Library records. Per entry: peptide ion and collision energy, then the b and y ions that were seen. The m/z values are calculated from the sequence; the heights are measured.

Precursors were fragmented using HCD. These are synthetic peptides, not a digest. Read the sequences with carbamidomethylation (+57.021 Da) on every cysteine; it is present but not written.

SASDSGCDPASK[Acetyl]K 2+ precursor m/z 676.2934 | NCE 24
147.113[17] y1
159.076[31] b2
246.108[16] b3
317.218[16] y2
361.135[20] b4
404.250[23] y3
448.167[19] b5
452.713[2] y8^2+
475.287[4] y4
496.229[17] y9^2+
505.189[6] b6
553.743[9] y10^2+
572.340[67] y5
597.259[100] y11^2+
632.777[10] y12^2+
665.220[8] b7
687.367[29] y6
780.246[26] b8
847.398[23] y7
877.299[2] b9
904.419[57] y8
948.336[9] b10
991.451[44] y9
1035.368[4] b11
1106.478[24] y10
1193.510[24] y11
1205.474[8] b12

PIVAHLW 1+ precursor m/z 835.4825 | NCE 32
205.097[4] y1
211.144[20] b2
310.213[33] b3
318.181[8] y2
381.250[36] b4
455.240[50] y3
518.309[100] b5
526.277[18] y4
625.346[12] y5
631.393[65] b6

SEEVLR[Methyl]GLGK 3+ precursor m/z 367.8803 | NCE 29
147.113[41] y1
204.134[72] y2
217.082[72] b2
272.682[16] y5^2+
317.218[3] y3
329.224[41] y6^2+
346.124[4] b3
374.240[27] y4
378.758[66] y7^2+
443.279[100] y8^2+
507.801[18] y9^2+
544.357[29] y5
657.441[93] y6
756.509[27] y7
885.552[4] y8